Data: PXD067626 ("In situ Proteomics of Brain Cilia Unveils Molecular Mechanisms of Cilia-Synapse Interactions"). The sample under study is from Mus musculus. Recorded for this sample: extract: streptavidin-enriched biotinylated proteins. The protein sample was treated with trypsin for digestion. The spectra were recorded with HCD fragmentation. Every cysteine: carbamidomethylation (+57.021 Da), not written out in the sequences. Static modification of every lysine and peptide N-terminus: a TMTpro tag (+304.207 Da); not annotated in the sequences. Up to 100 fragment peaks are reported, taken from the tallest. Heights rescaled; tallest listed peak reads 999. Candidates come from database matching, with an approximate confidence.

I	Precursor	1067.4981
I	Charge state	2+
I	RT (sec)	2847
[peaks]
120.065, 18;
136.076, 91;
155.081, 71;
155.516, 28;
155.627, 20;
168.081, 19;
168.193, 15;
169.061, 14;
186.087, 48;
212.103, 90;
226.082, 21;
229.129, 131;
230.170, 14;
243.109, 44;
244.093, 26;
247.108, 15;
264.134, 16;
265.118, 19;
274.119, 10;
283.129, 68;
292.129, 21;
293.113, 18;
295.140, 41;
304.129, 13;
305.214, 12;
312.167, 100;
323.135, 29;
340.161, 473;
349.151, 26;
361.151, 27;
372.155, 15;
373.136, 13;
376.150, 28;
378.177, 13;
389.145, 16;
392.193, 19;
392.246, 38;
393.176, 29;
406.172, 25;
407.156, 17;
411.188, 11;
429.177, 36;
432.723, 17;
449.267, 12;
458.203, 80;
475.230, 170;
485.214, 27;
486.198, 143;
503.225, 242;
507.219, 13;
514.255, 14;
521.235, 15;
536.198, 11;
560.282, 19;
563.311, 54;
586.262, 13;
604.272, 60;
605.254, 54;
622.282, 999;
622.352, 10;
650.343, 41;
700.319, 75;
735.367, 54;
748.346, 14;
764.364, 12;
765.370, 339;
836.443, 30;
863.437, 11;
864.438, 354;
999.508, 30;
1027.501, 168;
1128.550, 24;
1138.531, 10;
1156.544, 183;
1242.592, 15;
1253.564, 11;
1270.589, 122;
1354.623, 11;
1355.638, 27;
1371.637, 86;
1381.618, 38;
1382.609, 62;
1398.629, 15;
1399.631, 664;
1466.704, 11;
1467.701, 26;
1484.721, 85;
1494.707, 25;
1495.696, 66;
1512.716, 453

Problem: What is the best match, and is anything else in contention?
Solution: SGNSDVYENEIPGGQYT - confident

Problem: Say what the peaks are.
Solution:
- y1, 120.065
- imm Y, 136.076
- int PG, 155.081
- int GQ, 186.087
- int PGG, 212.103
- int EN-H2O, 226.082
- int GGQ, 243.109
- int EN, 244.093
- int QY-CO, 264.134
- y2-H2O, 265.118
- y2, 283.129
- int QY, 292.129
- int YE, 293.113
- cleaved tag, 305.214
- int PGGQ, 340.161
- int GQY, 349.151
- int ENE, 373.136
- int YEN-H2O, 389.145
- b1, 392.246
- y3-H2O, 393.176
- int GGQY, 406.172
- int YEN, 407.156
- y3, 411.188
- b2, 449.267
- int PGGQY, 503.225
- y5-H2O, 507.219
- int YENE, 536.198
- b3, 563.311
- y6-H2O, 604.272
- y6-NH3, 605.254
- y6, 622.282
- a4, 622.352
- b4, 650.343
- y7, 735.367
- b5-NH3, 748.346
- b5, 765.370
- a6, 836.443
- b6, 864.438
- a7, 999.508
- b7, 1027.501
- a8, 1128.550
- b8-H2O, 1138.531
- b8, 1156.544
- a9, 1242.592
- b9-NH3, 1253.564
- b9, 1270.589
- a10, 1371.637
- b10-H2O, 1381.618
- b10-NH3, 1382.609
- b10, 1399.631
- a11, 1484.721
- b11-H2O, 1494.707
- b11-NH3, 1495.696
- b11, 1512.716

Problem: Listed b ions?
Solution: b1, b2, b3, b4, b5, b6, b7, b8, b9, b10 and b11.